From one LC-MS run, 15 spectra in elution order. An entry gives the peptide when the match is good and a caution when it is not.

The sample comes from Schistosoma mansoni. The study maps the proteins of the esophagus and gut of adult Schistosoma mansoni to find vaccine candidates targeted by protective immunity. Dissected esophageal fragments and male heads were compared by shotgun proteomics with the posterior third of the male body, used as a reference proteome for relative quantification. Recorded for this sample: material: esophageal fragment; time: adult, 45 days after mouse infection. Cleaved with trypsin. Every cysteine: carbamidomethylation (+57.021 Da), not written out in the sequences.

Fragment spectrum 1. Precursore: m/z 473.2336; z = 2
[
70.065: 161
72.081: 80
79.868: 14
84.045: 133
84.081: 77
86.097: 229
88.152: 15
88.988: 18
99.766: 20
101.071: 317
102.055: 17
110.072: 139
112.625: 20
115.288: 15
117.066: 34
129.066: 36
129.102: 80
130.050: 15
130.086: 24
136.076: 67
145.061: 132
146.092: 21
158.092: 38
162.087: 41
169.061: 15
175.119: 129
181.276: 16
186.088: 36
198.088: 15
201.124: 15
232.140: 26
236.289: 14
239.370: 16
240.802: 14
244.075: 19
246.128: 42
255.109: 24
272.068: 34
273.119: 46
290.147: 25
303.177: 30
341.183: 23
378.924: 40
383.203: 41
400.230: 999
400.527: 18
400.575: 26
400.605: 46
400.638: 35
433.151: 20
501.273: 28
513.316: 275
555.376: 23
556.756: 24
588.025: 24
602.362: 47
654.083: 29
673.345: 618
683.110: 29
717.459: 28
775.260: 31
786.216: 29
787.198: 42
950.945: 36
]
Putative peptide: SGQCLPAGR 99%
Peaks accounted for: immonium P at 70.065 | immonium Q-NH3 at 84.045 | immonium L/I at 86.097 | immonium Q at 101.071 | a2+ at 117.066 | int AG at 129.066 | b2+ at 145.061 | y1-NH3+ at 158.092 | y1+ at 175.119 | int GQ at 186.088 | y2+ at 232.140 | b3-H2O+ at 255.109 | b3+ at 273.119 | y3+ at 303.177 | y4-NH3+ at 383.203 | y4+ at 400.230 | b4+ at 433.151 | y5+ at 513.316 | y6+ at 673.345

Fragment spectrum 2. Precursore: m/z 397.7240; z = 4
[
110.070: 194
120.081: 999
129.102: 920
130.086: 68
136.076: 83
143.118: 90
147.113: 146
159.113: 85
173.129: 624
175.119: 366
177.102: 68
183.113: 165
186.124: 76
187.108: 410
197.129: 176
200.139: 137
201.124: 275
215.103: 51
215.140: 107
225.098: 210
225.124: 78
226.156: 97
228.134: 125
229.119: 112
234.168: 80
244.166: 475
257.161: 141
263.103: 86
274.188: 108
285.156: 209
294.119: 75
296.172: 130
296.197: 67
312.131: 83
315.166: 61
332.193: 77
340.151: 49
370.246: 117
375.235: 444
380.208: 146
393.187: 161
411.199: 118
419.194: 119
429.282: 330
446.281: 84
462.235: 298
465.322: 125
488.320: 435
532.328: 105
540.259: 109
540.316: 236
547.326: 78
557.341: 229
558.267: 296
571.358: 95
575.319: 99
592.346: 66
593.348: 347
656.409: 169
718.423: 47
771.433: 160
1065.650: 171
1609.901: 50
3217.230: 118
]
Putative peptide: AKFDIELDVQGKPK 99%
Peaks accounted for: immonium F at 120.081 | y1-H2O+ at 129.102 | y1-NH3+ at 130.086 | y1+ at 147.113 | b2-NH3+ at 183.113 | b2+ at 200.139 | y2-H2O+ at 226.156 | y2+ at 244.166 | int VQG at 285.156 | y4+ at 429.282 | b4+ at 462.235 | y5-NH3+ at 540.316 | a5+ at 547.326 | y5+ at 557.341 | b5+ at 575.319 | y6+ at 656.409 | y7+ at 771.433

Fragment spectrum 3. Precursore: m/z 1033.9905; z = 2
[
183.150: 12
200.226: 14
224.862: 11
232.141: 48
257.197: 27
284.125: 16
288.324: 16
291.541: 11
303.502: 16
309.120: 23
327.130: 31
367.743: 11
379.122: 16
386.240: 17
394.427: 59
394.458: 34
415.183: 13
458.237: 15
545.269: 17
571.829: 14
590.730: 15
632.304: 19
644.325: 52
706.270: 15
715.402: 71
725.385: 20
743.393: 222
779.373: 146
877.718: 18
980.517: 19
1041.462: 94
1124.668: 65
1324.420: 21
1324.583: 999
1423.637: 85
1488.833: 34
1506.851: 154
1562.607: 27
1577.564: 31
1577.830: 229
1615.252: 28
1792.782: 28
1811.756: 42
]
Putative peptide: KKEEEVPADFDFSSPEGR 99%
Peaks accounted for: y2+ at 232.141 | b2+ at 257.197 | int PAD at 284.125 | b3+ at 386.240 | y4+ at 458.237 | y5+ at 545.269 | y6+ at 632.304 | b5+ at 644.325 | a6+ at 715.402 | b6-H2O+ at 725.385 | b6+ at 743.393 | y7+ at 779.373 | y9+ at 1041.462 | y12+ at 1324.583 | y13+ at 1423.637 | y16-H2O+ at 1792.782

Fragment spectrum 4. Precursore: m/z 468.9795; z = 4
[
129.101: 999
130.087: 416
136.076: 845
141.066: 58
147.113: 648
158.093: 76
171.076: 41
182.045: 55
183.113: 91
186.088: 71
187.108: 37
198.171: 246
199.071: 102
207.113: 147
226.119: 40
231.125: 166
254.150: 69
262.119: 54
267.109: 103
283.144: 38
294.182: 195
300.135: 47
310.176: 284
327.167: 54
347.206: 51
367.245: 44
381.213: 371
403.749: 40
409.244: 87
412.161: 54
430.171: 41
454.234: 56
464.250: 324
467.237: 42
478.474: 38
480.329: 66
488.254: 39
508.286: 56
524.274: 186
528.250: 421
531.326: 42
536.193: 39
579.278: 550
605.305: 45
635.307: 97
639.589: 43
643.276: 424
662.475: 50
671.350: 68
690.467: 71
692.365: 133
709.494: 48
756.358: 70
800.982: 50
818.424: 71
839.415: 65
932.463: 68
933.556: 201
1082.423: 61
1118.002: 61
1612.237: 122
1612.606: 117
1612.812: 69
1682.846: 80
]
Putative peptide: LKHEYFNANLDM(+15.99)SFK 99%
Peaks accounted for: y1-H2O+ at 129.101 | y1-NH3+ at 130.087 | immonium Y at 136.076 | y1+ at 147.113 | y2+ at 294.182 | y3+ at 381.213 | int HEY-H2O at 412.161 | int HEY at 430.171 | y4-CH4SO+ at 464.250 | b4+ at 508.286 | y4+ at 528.250 | y5-CH4SO+ at 579.278 | y5+ at 643.276 | b5+ at 671.350 | y6-CH4SO+ at 692.365 | y6+ at 756.358 | b6+ at 818.424 | b7+ at 932.463

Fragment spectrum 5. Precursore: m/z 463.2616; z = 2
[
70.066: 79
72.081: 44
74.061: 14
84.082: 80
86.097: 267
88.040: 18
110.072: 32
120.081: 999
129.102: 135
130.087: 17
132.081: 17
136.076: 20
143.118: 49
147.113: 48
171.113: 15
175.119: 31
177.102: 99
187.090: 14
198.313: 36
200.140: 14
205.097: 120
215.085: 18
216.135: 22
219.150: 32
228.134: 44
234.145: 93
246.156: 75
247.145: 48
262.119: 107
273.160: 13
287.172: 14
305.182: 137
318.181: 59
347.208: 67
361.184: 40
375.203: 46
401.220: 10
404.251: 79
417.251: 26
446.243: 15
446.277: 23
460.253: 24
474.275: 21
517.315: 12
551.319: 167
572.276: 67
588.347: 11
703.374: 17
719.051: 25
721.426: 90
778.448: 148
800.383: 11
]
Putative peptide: FGGIFVASK 99%
Peaks accounted for: immonium V at 72.081 | immonium K-NH3 at 84.082 | immonium L/I at 86.097 | immonium F at 120.081 | y1-H2O+ at 129.102 | y1-NH3+ at 130.087 | int GI-CO at 143.118 | y1+ at 147.113 | int GI at 171.113 | a2+ at 177.102 | b2+ at 205.097 | y2-H2O+ at 216.135 | int FV-CO at 219.150 | int GGI at 228.134 | y2+ at 234.145 | int FV at 247.145 | b3+ at 262.119 | y3-H2O+ at 287.172 | y3+ at 305.182 | int GIF at 318.181 | a4+ at 347.208 | b4+ at 375.203 | y4+ at 404.251 | int GIFV at 417.251 | y5+ at 551.319 | y7+ at 721.426 | y8+ at 778.448

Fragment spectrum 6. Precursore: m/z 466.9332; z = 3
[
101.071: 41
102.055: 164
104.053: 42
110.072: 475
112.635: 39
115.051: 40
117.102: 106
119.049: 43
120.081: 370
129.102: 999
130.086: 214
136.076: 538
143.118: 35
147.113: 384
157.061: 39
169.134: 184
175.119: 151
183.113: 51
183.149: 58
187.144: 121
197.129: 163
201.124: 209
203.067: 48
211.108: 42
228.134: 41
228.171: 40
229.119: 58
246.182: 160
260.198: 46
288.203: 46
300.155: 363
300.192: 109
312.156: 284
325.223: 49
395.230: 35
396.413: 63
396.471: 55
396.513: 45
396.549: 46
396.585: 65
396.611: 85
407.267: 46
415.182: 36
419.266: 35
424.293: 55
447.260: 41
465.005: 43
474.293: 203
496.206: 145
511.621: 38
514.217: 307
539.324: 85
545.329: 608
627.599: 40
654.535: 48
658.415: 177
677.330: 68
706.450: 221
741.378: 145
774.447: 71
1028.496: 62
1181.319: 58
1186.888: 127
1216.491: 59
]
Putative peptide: KVPVDSDLADIVK 99%
Peaks accounted for: y1-H2O+ at 129.102 | y1-NH3+ at 130.086 | y1+ at 147.113 | b2+ at 228.171 | y2+ at 246.182 | int DLA at 300.155 | int PVD at 312.156 | b3+ at 325.223 | b4-NH3+ at 407.267 | int DLAD at 415.182 | b4+ at 424.293 | y4+ at 474.293 | int PVDSD at 514.217 | b5+ at 539.324 | y5+ at 545.329 | y6+ at 658.415 | b7+ at 741.378

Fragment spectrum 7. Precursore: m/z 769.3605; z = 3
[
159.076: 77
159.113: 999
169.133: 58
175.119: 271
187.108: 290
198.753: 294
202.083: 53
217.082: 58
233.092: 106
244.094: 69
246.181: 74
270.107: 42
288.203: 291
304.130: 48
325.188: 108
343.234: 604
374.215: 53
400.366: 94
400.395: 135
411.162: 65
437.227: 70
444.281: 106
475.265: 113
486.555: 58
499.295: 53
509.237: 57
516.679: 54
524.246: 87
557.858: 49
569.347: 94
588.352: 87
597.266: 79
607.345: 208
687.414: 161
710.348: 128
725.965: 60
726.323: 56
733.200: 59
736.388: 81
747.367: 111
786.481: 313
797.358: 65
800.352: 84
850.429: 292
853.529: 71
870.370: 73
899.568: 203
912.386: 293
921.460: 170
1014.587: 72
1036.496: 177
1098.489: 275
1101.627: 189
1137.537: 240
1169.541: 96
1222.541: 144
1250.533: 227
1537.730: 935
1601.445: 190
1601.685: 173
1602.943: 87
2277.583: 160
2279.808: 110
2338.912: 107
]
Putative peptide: SVADSHLCLDATDANEYTPVK 99%
Peaks accounted for: a2+ at 159.113 | b2+ at 187.108 | y2+ at 246.181 | y3+ at 343.234 | int ADSH at 411.162 | y4+ at 444.281 | b6+ at 597.266 | y5+ at 607.345 | b7+ at 710.348 | y6+ at 736.388 | y7+ at 850.429 | b8+ at 870.370 | y8+ at 921.460 | y9+ at 1036.496 | b10+ at 1098.489 | y10+ at 1137.537
Probable second peptide in the scan: YSANSDIVVITAGAR (2+), giving y1+ at 175.119 | y4+ at 374.215 | y5+ at 475.265 | y7+ at 687.414 | y8+ at 786.481 | y9+ at 899.568 | y11+ at 1101.627

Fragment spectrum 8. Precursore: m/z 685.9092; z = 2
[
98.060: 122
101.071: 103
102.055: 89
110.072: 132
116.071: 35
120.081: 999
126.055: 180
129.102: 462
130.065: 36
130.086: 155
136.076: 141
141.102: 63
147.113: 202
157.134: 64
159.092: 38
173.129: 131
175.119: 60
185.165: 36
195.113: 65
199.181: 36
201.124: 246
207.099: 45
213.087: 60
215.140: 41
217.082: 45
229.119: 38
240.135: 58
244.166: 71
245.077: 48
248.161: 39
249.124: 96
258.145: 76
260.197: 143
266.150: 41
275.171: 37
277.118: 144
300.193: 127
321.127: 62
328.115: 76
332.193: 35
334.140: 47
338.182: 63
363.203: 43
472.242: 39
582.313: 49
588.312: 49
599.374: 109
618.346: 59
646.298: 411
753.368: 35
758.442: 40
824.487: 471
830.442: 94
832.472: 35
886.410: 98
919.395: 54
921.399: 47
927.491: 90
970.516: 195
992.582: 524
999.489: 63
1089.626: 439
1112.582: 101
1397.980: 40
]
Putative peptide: ALPPPAPGAPLELK 90%
Peaks accounted for: immonium E at 102.055 | y1-H2O+ at 129.102 | y1-NH3+ at 130.086 | y1+ at 147.113 | a2+ at 157.134 | y2+ at 260.197 | int PPA at 266.150 | int PPPA at 363.203 | y5+ at 599.374 | y8+ at 824.487 | y10+ at 992.582 | y11+ at 1089.626

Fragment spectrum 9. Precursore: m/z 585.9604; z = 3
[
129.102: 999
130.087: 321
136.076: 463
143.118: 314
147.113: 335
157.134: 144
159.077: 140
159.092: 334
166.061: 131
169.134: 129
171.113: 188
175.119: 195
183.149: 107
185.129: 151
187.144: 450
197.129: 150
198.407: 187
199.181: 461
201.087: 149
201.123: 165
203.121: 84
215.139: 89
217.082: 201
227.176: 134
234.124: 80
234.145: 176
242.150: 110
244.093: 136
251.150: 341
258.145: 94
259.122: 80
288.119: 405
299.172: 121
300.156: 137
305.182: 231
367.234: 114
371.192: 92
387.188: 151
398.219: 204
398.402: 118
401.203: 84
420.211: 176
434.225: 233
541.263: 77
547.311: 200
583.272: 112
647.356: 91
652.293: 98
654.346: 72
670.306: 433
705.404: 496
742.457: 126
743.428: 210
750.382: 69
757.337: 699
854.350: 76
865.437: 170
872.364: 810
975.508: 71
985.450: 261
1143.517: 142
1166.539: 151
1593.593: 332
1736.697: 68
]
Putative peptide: LISEAVSALDSSYDSAK 98%
Peaks accounted for: y1-H2O+ at 129.102 | y1-NH3+ at 130.087 | immonium Y at 136.076 | y1+ at 147.113 | a2+ at 199.181 | y2-NH3+ at 201.123 | b2+ at 227.176 | int AVS at 258.145 | int SEA at 288.119 | int EAV at 300.156 | y3+ at 305.182 | int SEAV at 387.188 | int ISEA at 401.203 | y4+ at 420.211 | y5+ at 583.272 | y6-H2O+ at 652.293 | y6+ at 670.306 | y7+ at 757.337 | y8-H2O+ at 854.350 | y8+ at 872.364 | y9+ at 985.450 | y11+ at 1143.517

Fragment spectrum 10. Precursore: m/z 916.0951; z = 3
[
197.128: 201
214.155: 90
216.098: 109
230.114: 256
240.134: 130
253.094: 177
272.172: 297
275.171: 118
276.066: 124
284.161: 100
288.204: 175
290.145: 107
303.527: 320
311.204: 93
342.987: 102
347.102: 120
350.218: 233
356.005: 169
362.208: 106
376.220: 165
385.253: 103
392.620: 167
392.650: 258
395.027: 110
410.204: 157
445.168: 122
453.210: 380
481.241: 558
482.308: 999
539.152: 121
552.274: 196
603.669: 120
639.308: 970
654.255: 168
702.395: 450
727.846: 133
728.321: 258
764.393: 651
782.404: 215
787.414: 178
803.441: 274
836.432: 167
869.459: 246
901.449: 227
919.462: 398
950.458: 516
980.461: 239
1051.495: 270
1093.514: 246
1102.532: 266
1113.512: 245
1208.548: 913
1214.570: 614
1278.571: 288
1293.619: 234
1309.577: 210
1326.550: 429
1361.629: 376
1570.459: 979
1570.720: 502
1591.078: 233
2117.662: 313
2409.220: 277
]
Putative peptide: APPTNPSVTNNDIFTYDM(+15.99)LSVYDR 90%
Peaks accounted for: int PSV at 284.161 | y2+ at 290.145 | int IFT at 362.208 | int PPTN at 410.204 | int TNND at 445.168 | y3+ at 453.210 | b5+ at 481.241 | y4+ at 552.274 | y5+ at 639.308 | b8+ at 764.393 | y8-CH4SO+ at 950.458 | b11+ at 1093.514 | y9-CH4SO+ at 1113.512 | b12+ at 1208.548 | y10-CH4SO+ at 1214.570 | y10+ at 1278.571 | y11-CH4SO+ at 1361.629

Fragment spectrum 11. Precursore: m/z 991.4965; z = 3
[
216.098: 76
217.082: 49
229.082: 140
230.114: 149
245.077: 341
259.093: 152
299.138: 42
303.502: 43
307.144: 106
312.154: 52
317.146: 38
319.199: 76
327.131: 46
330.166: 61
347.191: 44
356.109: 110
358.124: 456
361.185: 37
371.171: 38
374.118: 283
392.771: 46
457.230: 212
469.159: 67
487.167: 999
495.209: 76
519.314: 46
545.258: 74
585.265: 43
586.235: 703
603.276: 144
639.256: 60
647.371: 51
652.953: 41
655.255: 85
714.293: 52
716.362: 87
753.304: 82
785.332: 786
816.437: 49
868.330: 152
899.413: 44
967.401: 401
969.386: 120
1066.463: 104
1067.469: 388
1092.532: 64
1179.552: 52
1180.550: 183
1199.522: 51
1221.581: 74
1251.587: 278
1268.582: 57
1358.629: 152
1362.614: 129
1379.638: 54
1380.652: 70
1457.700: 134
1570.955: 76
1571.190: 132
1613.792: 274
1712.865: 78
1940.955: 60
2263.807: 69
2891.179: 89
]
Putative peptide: LDTQSPGSFVDIVGVVHECGEVQSITAK 90%
Peaks accounted for: b3-H2O+ at 312.154 | y3+ at 319.199 | b3+ at 330.166 | y5+ at 519.314 | b5+ at 545.258 | y6+ at 647.371 | y10+ at 1092.532 | y11+ at 1221.581 | y12+ at 1358.629 | y13+ at 1457.700 | y15+ at 1613.792 | y16+ at 1712.865 | y18+ at 1940.955

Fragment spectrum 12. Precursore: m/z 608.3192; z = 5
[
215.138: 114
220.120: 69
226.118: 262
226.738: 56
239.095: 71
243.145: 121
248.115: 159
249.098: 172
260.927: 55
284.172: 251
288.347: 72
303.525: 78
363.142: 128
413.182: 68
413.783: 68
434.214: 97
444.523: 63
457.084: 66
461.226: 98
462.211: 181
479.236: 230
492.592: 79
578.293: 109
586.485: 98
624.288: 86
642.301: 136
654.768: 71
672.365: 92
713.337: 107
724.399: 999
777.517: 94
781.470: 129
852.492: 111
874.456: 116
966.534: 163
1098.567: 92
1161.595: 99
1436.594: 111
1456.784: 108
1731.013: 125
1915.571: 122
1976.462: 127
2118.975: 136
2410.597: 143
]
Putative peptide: (-17.03)-QHGGVYACFIRPSILELM(+15.99)NKPTELHK 90%
Peaks accounted for: b2+ at 249.098 | y2+ at 284.172 | b4+ at 363.142 | a5+ at 434.214 | b5+ at 462.211 | int PTELH at 578.293 | y6+ at 724.399 | y7+ at 852.492 | y8+ at 966.534

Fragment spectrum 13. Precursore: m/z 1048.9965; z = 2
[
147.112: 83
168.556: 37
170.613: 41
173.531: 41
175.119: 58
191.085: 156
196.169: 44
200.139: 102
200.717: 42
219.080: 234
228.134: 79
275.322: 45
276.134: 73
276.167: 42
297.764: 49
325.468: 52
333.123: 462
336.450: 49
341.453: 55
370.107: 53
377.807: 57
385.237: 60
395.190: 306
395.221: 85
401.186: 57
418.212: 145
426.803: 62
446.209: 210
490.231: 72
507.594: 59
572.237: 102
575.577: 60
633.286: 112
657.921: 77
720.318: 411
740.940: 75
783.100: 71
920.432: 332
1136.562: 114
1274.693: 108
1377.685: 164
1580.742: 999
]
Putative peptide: SMNILDFNIESISNEENK 90%
Peaks accounted for: y1+ at 147.112 | a2+ at 191.085 | b2+ at 219.080 | b3+ at 333.123 | a4+ at 418.212 | b4+ at 446.209 | int LDFN at 490.231 | y5+ at 633.286 | y6+ at 720.318 | y8+ at 920.432 | b12+ at 1377.685

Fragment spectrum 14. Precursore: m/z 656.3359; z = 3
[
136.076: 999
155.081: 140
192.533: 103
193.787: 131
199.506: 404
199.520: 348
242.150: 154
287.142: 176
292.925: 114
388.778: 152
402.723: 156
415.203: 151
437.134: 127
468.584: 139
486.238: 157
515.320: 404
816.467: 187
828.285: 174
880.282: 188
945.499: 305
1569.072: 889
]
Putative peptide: (+42.01)-MLQAIYPYEGPFPGTLK 90%
Peaks accounted for: immonium Y at 136.076 | int GP at 155.081 | int LQ at 242.150 | b2+ at 287.142 | b3+ at 415.203 | b4+ at 486.238 | y5+ at 515.320 | y8+ at 816.467 | y9+ at 945.499

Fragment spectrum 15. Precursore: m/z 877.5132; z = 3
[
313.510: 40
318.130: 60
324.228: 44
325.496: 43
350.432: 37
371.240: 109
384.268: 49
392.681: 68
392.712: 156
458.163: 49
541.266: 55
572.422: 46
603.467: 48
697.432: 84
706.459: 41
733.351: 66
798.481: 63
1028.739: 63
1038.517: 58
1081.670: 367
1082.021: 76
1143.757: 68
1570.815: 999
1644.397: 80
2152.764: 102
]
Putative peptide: QLPQTQQVDLATLIGLITGVGIPVR 60%
Peaks accounted for: y3+ at 371.240 | y7+ at 697.432 | y8+ at 798.481 | b9+ at 1038.517 | y11+ at 1081.670